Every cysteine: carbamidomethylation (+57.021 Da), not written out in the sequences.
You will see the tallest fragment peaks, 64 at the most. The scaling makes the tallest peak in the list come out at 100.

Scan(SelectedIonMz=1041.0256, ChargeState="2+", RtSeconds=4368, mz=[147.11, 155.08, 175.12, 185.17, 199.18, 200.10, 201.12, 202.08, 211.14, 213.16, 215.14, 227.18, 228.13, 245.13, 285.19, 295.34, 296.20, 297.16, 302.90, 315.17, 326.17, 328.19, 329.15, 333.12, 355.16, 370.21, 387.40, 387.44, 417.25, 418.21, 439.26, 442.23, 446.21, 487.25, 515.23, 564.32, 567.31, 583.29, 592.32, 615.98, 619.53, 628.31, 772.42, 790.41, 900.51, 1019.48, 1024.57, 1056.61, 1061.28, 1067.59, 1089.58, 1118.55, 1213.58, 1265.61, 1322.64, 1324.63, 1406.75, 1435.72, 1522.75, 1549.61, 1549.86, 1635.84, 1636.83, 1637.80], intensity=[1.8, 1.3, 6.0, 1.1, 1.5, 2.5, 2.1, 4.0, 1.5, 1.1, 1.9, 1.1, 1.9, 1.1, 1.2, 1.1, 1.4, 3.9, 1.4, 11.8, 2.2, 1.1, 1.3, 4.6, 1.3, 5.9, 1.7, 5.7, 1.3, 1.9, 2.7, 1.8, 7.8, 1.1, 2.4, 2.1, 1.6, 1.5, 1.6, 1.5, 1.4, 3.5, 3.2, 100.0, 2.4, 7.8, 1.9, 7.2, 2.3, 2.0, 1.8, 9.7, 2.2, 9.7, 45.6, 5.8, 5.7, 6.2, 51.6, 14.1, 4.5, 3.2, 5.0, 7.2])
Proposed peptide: ISNMISLGFVNDPEFIER, probability 0.99
Modified residues: none
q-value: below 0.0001
Residues the ladder does not order: I1-S2, N11-D12, P13-E14, I16-E17
Matched peaks:
y1: 175.12
b2: 201.12
int. SN: 202.08
int. MI: 245.13
b3-H2O: 297.16
b3: 315.17
int. VND: 329.15
int. SNM: 333.12
y3: 417.25
a4: 418.21
b4: 446.21
int. PEFI: 487.25
y4: 564.32
b6-H2O: 628.31
y6: 790.41
y8: 1019.48
y9: 1118.55
y10: 1265.61
y11: 1322.64
y12: 1435.72
y13: 1522.75
y14: 1635.84
y14 iso1: 1636.83

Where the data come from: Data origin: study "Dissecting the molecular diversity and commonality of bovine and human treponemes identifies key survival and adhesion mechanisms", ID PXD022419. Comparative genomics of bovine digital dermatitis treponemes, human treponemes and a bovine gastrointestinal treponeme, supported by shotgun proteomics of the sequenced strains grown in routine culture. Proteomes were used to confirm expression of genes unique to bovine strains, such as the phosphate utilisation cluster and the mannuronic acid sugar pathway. Recorded for this sample: organism: Treponema phagedenis; material: cell pellet. For digestion, trypsin was used. Spectra were acquired on Q Exactive.